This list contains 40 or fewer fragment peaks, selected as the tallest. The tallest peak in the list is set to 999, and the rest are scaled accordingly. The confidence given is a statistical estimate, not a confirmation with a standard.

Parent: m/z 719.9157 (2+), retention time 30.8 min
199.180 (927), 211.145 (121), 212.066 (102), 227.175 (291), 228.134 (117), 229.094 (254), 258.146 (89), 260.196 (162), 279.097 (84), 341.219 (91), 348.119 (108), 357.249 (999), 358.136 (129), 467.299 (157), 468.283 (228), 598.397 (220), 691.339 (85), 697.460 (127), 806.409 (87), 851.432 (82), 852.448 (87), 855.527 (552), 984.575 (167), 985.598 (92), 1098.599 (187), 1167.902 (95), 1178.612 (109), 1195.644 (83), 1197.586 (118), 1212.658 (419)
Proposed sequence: IINNEGTVLQPLK
Est. probability: 0.99
Modifications: none
Precursor mass error: -1.6 ppm
Order not fixed by the main ion series: G6-T7, L9-Q10, L12-K13
Marked peaks:
mz,ion
199.180,a2
211.145,internal PL
227.175,b2
228.134,internal IN
229.094,internal NN
258.146,internal GTV
260.196,y2
341.219,b3
357.249,y3
358.136,internal NNE
467.299,y4-H2O
468.283,y4-NH3
598.397,y5
697.460,y6
855.527,y8
984.575,y9
1212.658,y11

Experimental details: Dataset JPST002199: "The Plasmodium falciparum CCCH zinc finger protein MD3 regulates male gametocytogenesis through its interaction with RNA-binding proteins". Sample details: organism: Plasmodium falciparum. Protein cleavage by trypsin. Peptides were fragmented with HCD.